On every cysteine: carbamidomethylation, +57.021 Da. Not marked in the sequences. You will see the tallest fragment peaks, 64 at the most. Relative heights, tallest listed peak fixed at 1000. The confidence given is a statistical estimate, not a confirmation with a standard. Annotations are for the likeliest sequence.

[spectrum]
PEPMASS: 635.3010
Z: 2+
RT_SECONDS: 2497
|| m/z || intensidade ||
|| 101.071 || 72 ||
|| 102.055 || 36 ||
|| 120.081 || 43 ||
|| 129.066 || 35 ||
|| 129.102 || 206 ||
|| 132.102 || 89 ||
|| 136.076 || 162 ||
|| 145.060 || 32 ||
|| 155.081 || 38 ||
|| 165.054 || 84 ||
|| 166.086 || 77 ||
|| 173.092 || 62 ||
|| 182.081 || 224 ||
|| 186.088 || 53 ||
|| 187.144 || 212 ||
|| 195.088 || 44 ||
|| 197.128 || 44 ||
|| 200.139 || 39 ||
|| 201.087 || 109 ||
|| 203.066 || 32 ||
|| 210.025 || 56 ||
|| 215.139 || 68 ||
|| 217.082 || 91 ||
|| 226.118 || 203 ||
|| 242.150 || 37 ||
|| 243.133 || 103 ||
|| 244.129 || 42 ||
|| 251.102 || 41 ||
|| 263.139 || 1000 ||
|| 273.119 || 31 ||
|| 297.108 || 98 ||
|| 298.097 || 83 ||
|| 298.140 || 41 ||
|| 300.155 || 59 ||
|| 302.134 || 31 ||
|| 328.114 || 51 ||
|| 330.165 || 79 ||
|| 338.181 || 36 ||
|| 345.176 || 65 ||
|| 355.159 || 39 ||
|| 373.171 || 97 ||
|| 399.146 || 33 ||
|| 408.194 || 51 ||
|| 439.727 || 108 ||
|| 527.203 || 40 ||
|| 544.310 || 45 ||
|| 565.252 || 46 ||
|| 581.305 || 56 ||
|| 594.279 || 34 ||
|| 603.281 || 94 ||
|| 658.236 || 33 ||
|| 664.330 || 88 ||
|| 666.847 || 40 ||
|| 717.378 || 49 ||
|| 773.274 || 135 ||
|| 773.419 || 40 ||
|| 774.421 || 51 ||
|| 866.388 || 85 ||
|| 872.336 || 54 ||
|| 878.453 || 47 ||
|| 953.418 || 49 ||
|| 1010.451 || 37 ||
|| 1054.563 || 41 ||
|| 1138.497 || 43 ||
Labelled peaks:
- y1 +L, 132.10
- b2 +KA, 200.14
- b6, 664.33
- b8 +SD, 866.39
- b9 +S, 953.42
- b11 +GQ, 1138.50
- y2-H2O, 242.15
- y2-NH3, 243.13
- y3-NH3, 300.16
- immonium Q, 101.07
- immonium Y, 136.08
Match: KASYDVSDSGQL
Posterior probability: 0.90
Modifications: none
Formula: C53H84N14O22
Calculated monoisotopic mass: 1268.5885 Da
Mass error: -0.8 ppm
Matched intensity: 15%
Protein match: ATP-dependent 6-phosphofructokinase, platelet type (PFKP, Q01813)
Protein positions: 765-776
Measured neutral mass: 1268.587 Da
Order not shown by the fragments: K1-A2, S3-V6, S7-D8, G10-Q11
Another precursor seems to contribute: CHTQMDVTDY, 2+, precursor 635.25. Ions: y1 182.08, y2 297.11, b2 298.10, b3 399.15, b4 527.20, b6 773.27, b7 872.34

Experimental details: The biological source of the sample is Homo sapiens. The sample: material: prefrontal cortex, sarkosyl-insoluble filament extract; clinical group: FTLD-TDP type C; extract: sarkosyl-insoluble, chymotrypsin digest; fraction: 1. Peptides were produced with chymotrypsin as the protease. Setup: Q Exactive Plus, HCD.